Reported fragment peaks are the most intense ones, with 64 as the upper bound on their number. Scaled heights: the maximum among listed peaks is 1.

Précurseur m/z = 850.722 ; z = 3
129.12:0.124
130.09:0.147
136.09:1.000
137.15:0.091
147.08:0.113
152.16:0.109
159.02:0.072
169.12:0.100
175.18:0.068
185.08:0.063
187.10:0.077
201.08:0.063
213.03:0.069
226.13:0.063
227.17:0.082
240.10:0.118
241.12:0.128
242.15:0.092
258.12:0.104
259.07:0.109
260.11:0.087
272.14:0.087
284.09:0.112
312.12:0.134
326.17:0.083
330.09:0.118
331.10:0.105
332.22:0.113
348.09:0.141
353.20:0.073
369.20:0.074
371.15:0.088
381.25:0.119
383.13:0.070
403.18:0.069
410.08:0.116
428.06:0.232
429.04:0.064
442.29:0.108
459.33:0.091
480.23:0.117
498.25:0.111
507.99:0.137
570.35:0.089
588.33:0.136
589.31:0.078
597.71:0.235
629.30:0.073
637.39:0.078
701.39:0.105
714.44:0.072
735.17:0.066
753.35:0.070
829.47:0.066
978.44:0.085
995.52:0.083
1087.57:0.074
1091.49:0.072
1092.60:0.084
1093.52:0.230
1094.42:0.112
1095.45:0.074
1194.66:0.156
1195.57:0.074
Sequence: VPSPVS(ph)SEDDLQEEEQLEQAIK (confidence 0.55); or VPSPVSS(ph)EDDLQEEEQLEQAIK (confidence 0.40)
Protein: Secretogranin-2 (Scg2, Q03517)
Marked peaks, assuming the first:
y1-H2O 129.12
y1-NH3 130.09
y1 147.08
a2 169.12
b3 284.09
a4 353.20
b4 381.25
b8-H3PO4 2+ 383.13
y4-NH3 442.29
y4 459.33
b5 480.23
y5-H2O 570.35
y5 588.33
b6-H2O 629.30
y6 701.39
y7 829.47
b9 978.44
y9 1087.57
b10 1093.52
b10 isotope 1094.42

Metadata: Sample species: Mus musculus. Data were collected on Orbitrap Fusion Lumos. Fragment masses are of low resolution, good to about 0.5 m/z.